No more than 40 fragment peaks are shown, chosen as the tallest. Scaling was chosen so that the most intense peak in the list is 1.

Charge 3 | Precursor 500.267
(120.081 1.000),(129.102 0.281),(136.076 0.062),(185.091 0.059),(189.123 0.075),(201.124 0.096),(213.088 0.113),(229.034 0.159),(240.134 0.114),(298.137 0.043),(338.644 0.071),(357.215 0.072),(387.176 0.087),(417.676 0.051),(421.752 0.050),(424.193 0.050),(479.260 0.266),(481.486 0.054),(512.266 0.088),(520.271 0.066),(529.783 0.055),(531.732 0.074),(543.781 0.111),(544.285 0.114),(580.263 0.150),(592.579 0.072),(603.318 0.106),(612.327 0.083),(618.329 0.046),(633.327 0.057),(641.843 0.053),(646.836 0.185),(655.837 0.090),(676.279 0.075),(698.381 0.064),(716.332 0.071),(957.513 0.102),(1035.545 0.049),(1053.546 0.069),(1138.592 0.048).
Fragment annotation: 189.123 y2 +LG | 357.215 b3 +KEV | 520.271 b4 +Y | 512.266 b8 2+ | 612.327 b10 2+ +VT | 655.837 b11 2+ +S | 240.134 b2-H2O | 603.318 b10-H2O 2+ | 646.836 b11-H2O 2+ | 201.124 internal-VT | 120.081 immonium F | 136.076 immonium Y
Best match: KEVYFAERVTSLG, 90%
Modified residues: none; Elemental formula: C68H107N17O21; Monoisotopic mass: 1497.7827 Da; Explained intensity: 45%; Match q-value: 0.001; Source protein: Cysteine-rich protein 1 (CRIP1, P50238); Protein positions: 9-21; Observed mass: 1497.779 Da; Order taken from the database: K1-V3, F5-R8, V9-T10, L12-G13

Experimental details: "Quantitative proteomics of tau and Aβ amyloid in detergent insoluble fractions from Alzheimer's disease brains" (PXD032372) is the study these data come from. The sample material stems from Homo sapiens. Conditions of this sample: material: frontal cortex; clinical group: Alzheimer's disease. Proteins were subjected to digestion with Lys-N. Acquisition: HCD on Orbitrap Eclipse.